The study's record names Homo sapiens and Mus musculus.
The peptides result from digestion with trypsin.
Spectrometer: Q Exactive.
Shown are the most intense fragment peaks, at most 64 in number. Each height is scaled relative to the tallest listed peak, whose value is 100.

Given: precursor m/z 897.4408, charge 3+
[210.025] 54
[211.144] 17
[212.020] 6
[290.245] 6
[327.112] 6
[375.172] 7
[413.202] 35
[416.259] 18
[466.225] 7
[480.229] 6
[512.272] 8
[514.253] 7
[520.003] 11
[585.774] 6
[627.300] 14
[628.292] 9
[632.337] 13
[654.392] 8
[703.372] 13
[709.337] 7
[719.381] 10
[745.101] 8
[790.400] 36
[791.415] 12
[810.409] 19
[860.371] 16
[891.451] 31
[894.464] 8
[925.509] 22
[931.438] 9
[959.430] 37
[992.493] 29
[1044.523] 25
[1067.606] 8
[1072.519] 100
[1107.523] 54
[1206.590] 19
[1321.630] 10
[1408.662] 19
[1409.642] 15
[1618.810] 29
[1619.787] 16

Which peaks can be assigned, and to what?
211.144 → int(LP)
413.202 → int(PLSD)
416.259 → y3
480.229 → b8²⁺
512.272 → int(PLSDV)
514.253 → y4-NH3
627.300 → int(PLSDVD)
632.337 → y5
703.372 → y6
790.400 → y7
860.371 → b7
891.451 → y8
931.438 → a8
959.430 → b8
992.493 → y9
1044.523 → a9
1072.519 → b9
1107.523 → y10
1206.590 → y11
1321.630 → y12
1408.662 → y13
1618.810 → y15

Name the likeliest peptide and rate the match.
MDTNRNQVLPLSDVDTTSATDIQR [0.99]

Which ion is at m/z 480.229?
At m/z 480.229: b8²⁺, corresponding to the first 8 residues (MDTNRNQV), charge 2+.

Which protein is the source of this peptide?
FAST kinase domain-containing protein 2, mitochondrial (FASTKD2, Q9NYY8, Homo sapiens), residues 610 to 633.